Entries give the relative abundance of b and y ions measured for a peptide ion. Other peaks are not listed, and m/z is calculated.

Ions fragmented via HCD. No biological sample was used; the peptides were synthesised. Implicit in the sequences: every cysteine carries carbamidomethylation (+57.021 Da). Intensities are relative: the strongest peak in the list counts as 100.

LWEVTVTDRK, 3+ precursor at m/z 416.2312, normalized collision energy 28
147.113 / 3 (y1)
152.111 / 7 (y2++)
260.148 / 10 (y4++)
300.171 / 31 (b2)
303.214 / 24 (y2)
309.682 / 8 (y5++)
360.206 / 25 (y6++)
409.740 / 22 (y7++)
418.241 / 16 (y3)
429.213 / 13 (b3)
474.261 / 56 (y8++)
519.289 / 100 (y4)
528.282 / 5 (b4)
567.301 / 64 (y9++)
618.357 / 39 (y5)
629.329 / 3 (b5)
719.405 / 67 (y6)
818.473 / 33 (y7)
947.516 / 9 (y8)

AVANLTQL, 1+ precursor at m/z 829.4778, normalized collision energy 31
132.102 / 4 (y1)
171.113 / 65 (b2)
242.150 / 63 (b3)
260.160 / 32 (y2)
356.193 / 100 (b4)
361.208 / 38 (y3)
469.277 / 88 (b5)
474.292 / 5 (y4)
570.325 / 47 (b6)
588.335 / 5 (y5)
698.383 / 8 (b7)

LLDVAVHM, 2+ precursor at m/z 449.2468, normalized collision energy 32
150.058 / 2 (y1)
227.175 / 15 (b2)
229.115 / 3 (y4++)
287.117 / 100 (y2)
342.202 / 8 (b3)
386.186 / 14 (y3)
457.223 / 13 (y4)
556.291 / 11 (y5)
671.318 / 35 (y6)
784.402 / 12 (y7)

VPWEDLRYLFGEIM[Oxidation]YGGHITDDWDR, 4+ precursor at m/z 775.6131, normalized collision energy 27
175.119 / 30 (y1)
197.128 / 33 (b2)
383.208 / 7 (b3)
476.225 / 26 (y3)
529.239 / 19 (y8++)
557.749 / 7 (y9++)
586.260 / 7 (y10++)
586.809 / 19 (b9++)
591.252 / 19 (y4)
627.277 / 11 (b5)
667.792 / 11 (y11++)
706.279 / 7 (y5)
727.347 / 15 (b18+++)
741.309 / 15 (y12++)
753.375 / 7 (b12++)
797.851 / 15 (y13++)
807.327 / 41 (y6)
825.058 / 48 (y20+++)
863.401 / 15 (y21+++)
890.883 / 22 (y15++)
906.415 / 56 (y22+++)
920.411 / 19 (y7)
964.418 / 11 (y16++)
968.441 / 100 (y23+++)
1000.792 / 19 (y24+++)
1171.513 / 7 (y10)

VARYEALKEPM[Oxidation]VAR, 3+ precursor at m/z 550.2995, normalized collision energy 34
171.113 / 3 (b2)
175.119 / 17 (y1)
246.156 / 15 (y2)
295.160 / 72 (y5++)
327.214 / 7 (b3)
345.224 / 17 (y3)
345.682 / 4 (b6++)
423.729 / 9 (y7++)
466.272 / 4 (b8++)
490.277 / 3 (b4)
492.260 / 12 (y4)
515.789 / 3 (y9++)
530.793 / 89 (b9++)
579.319 / 3 (b10++)
589.313 / 100 (y5)
619.320 / 27 (b5)
652.837 / 1 (b11++)
690.357 / 59 (b6)
702.371 / 1 (b12++)
718.355 / 27 (y6)
803.441 / 84 (b7)
846.450 / 11 (y7)
931.536 / 21 (b8)
1060.579 / 15 (b9)

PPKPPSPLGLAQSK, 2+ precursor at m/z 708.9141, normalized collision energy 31
147.113 / 12 (y1)
195.113 / 10 (b2)
234.145 / 29 (y2)
323.208 / 61 (b3)
351.203 / 2 (b7++)
362.203 / 9 (y3)
420.261 / 5 (b4)
433.241 / 14 (y4)
436.255 / 3 (b9++)
492.797 / 5 (b10++)
499.287 / 3 (y10++)
546.325 / 2 (y5)
547.814 / 99 (y11++)
592.345 / 10 (b12++)
603.346 / 10 (y6)
604.345 / 7 (b6)
611.861 / 22 (y12++)
635.861 / 8 (b13++)
660.388 / 22 (y13++)
701.398 / 1 (b7)
716.430 / 1 (y7)
813.483 / 14 (y8)
814.482 / 10 (b8)
871.504 / 4 (b9)
900.515 / 7 (y9)
984.588 / 11 (b10)
997.568 / 21 (y10)
1055.625 / 17 (b11)
1094.620 / 100 (y11)
1183.683 / 14 (b12)
1222.715 / 10 (y12)
1270.715 / 5 (b13)
1319.768 / 5 (y13)

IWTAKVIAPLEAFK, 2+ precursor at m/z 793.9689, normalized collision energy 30
147.113 / 22 (y1)
294.181 / 30 (y2)
300.171 / 65 (b2)
365.218 / 22 (y3)
401.218 / 38 (b3)
472.255 / 11 (b4)
490.800 / 5 (b9++)
494.261 / 8 (y4)
558.345 / 8 (y10++)
593.863 / 5 (y11++)
600.350 / 11 (b5)
611.863 / 8 (b11++)
644.387 / 32 (y12++)
699.419 / 49 (b6)
704.398 / 78 (y6)
737.427 / 30 (y13++)
775.435 / 65 (y7)
812.503 / 19 (b7)
883.540 / 22 (b8)
888.519 / 100 (y8)
987.587 / 89 (y9)
1115.682 / 46 (y10)
1186.719 / 30 (y11)
1222.719 / 5 (b11)
1287.767 / 46 (y12)
1293.757 / 11 (b12)
1440.825 / 5 (b13)

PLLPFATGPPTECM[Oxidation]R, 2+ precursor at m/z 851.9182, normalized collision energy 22
211.144 / 17 (b2)
324.228 / 30 (b3)
482.185 / 1 (y3)
568.349 / 5 (b5)
639.386 / 14 (b6)
690.308 / 100 (y12++)
740.434 / 12 (b7)
746.850 / 28 (y13++)
797.456 / 13 (b8)
906.381 / 23 (y7)
963.402 / 23 (y8)
1064.450 / 15 (y9)
1135.487 / 6 (y10)
1379.608 / 31 (y12)

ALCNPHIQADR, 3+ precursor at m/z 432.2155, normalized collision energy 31
175.119 / 51 (y1)
185.128 / 25 (b2)
290.146 / 2 (y2)
345.159 / 3 (b3)
361.183 / 15 (y3)
370.196 / 82 (y6++)
418.722 / 98 (y7++)
467.732 / 2 (b8++)
475.744 / 13 (y8++)
489.242 / 59 (y4)
555.759 / 55 (y9++)
556.255 / 28 (b5)
602.326 / 86 (y5)
612.301 / 10 (y10++)
739.385 / 37 (y6)
836.437 / 100 (y7)
950.480 / 6 (y8)

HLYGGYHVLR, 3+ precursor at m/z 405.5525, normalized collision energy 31
175.119 / 32 (y1)
251.150 / 52 (b2)
262.669 / 72 (y4++)
288.203 / 44 (y2)
344.200 / 8 (y5++)
372.711 / 12 (y6++)
387.271 / 100 (y3)
401.222 / 42 (y7++)
414.214 / 6 (b3)
414.693 / 16 (b7++)
471.235 / 4 (b4)
482.754 / 46 (y8++)
524.330 / 44 (y4)
528.257 / 22 (b5)
539.296 / 8 (y9++)
687.394 / 4 (y5)
691.320 / 24 (b6)
744.415 / 8 (y6)
801.437 / 40 (y7)
964.500 / 10 (y8)

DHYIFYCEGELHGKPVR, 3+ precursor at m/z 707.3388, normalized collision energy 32
175.119 / 14 (y1)
253.093 / 100 (b2)
347.211 / 14 (y6++)
371.240 / 23 (y3)
403.753 / 4 (y7++)
416.156 / 54 (b3)
496.785 / 7 (y9++)
499.335 / 7 (y4)
529.241 / 13 (b4)
556.357 / 35 (y5)
561.307 / 3 (y10++)
641.322 / 17 (y11++)
676.309 / 6 (b5)
693.415 / 24 (y6)
722.854 / 22 (y12++)
796.388 / 31 (y13++)
806.500 / 12 (y7)
839.372 / 4 (b6)
852.930 / 19 (y14++)
934.462 / 17 (y15++)
992.564 / 15 (y9)
999.403 / 2 (b7)
1121.606 / 9 (y10)
1128.446 / 2 (b8)
1281.637 / 11 (y11)
1314.510 / 3 (b10)
1444.700 / 6 (y12)
1591.769 / 4 (y13)

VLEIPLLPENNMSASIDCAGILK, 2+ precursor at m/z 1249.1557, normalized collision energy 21
213.160 / 4 (b2)
260.197 / 2 (y2)
342.202 / 25 (b3)
455.286 / 30 (b4)
552.339 / 4 (b5)
661.370 / 4 (y6)
665.423 / 38 (b6)
776.397 / 6 (y7)
778.507 / 92 (b7)
860.406 / 7 (y16++)
889.481 / 2 (y8)
916.948 / 4 (y17++)
976.513 / 5 (y9)
1022.016 / 100 (y19++)
1047.550 / 2 (y10)
1078.558 / 15 (y20++)
1134.582 / 5 (y11)
1143.079 / 3 (y21++)
1232.688 / 2 (b11)
1265.623 / 3 (y12)
1363.729 / 2 (b12)
1379.666 / 2 (y13)
1493.709 / 1 (y14)
1521.798 / 2 (b14)
1622.751 / 1 (y15)
1719.804 / 87 (y16)
1832.888 / 6 (y17)